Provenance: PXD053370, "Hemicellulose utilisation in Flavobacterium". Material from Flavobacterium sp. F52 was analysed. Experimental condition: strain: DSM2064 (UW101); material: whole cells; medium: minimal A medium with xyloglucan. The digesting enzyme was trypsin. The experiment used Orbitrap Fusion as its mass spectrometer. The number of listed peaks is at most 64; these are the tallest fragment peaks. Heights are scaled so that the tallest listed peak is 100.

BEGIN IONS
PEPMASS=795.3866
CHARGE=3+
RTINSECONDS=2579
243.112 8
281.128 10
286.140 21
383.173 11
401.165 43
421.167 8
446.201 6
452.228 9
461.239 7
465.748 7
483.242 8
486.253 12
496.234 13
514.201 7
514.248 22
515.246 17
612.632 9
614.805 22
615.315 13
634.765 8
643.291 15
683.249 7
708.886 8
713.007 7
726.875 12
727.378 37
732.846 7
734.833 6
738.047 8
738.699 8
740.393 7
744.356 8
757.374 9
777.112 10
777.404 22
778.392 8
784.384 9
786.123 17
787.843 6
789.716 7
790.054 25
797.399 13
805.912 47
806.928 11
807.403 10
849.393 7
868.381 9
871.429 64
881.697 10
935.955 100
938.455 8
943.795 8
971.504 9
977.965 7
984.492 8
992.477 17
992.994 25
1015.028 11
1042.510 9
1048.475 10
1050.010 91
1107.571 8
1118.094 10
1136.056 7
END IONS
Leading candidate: N[+0.9840]GLDIEMGTPKPFNEFFLADK
Estimated probability: 90%
Alternative assignments: n/a
Elemental formula: C109H162N24O34S; Monoisotopic mass: 2383.1406 Da; Explained intensity: 49%; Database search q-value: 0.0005; Residues whose order the peaks leave open: N1-L3, P10-E15, F16-K21
Peak assignments: 935.955 (y16^2+); 1050.010 (y18^2+); 871.429 (y15^2+); 805.912 (y14^2+); 401.165 (b4); 777.404 (y13^2+); 514.248 (b5); 286.140 (b3); 643.291 (b6); 496.234 (b5-18); 797.399 (y14-17^2+); 486.253 (a5); 726.875 (y12^2+); 483.242 (y8-18^2+); 740.393 (y6); 789.716 (precursor-17^3+)